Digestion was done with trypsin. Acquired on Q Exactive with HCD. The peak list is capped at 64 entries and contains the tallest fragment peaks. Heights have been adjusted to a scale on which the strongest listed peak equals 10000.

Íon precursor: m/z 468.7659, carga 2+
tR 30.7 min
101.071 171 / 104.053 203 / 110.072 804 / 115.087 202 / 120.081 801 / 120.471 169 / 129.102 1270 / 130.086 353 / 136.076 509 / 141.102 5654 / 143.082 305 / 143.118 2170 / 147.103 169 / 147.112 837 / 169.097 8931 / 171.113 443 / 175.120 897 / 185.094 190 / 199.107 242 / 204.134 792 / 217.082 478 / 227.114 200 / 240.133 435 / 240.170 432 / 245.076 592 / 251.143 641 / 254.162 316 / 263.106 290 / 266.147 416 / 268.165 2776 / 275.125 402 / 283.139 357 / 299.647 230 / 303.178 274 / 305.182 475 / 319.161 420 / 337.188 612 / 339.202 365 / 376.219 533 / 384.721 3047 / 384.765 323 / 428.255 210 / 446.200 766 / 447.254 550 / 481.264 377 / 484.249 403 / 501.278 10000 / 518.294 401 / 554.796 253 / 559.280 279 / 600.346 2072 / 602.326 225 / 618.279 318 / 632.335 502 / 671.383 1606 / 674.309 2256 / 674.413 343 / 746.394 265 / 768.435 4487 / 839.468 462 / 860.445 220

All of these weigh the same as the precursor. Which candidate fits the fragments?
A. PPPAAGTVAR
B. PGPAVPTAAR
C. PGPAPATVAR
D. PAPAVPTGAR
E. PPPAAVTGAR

D, that is, PAPAVPTGAR. In terms of matched b and y ions, the counts are 2 for A, 2 for B, 2 for C, 12 for D and 3 for E.

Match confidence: 99%
Marked peaks:
175.120  y1
303.178  y3
501.278  y5
251.143  y5(2+)
600.346  y6
671.383  y7
768.435  y8
384.721  y8(2+)
839.468  y9
169.097  b2
266.147  b3
337.188  b4
484.249  y5-NH3
141.102  a2
143.118  internal AV-CO
171.113  internal AV
199.107  internal PT
240.133  internal APA
268.165  internal PAV
339.202  internal APAV